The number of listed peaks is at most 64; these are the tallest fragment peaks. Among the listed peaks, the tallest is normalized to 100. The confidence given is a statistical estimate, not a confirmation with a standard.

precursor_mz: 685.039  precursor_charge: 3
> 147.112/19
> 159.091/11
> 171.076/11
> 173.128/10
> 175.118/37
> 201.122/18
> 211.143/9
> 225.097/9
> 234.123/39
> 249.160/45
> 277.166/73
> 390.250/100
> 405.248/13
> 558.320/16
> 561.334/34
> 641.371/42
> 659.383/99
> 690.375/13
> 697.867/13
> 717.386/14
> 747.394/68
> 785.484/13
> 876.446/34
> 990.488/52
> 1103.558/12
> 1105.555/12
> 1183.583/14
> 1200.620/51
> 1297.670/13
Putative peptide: (+26.02)-LHLPTAPPPLNEGESLVSR (confidence 90%)
Monoisotopic mass: 2052.1004 Da | Share of listed intensity explained: 79% | Bond coverage: 12 of 18 | Source protein: Isoform 2 of Ankyrin-2 (Ank2, Q8C8R3-2) | Protein positions: 1039-1057 | Protein's organism: Mus musculus | Residues whose order the peaks leave open: L1-H2, P4-A6, S15-S18
Peak labels: 173.128 is int SL-CO, 175.118 is y1, 201.122 is int SL, 211.143 is int LP, 277.166 is b2, 390.250 is b3, 405.248 is int PPPL, 561.334 is y5, 641.371 is b6-H2O, 659.383 is b6, 690.375 is y6, 697.867 is y13(2+), 747.394 is y7, 876.446 is y8, 990.488 is y9, 1103.558 is y10, 1183.583 is y11-NH3, 1200.620 is y11, 1297.670 is y12

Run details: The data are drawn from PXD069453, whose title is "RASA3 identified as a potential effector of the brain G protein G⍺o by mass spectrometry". This one is from Mus musculus. Conditions of this sample: material: whole brain lysate immunoprecipitate; treatment: anti-Gαo IP, GTPγS; dose: 100 µM nucleotide; extract: gel plug in-gel tryptic digest. Digested with trypsin. The peptides were measured on Q Exactive Plus.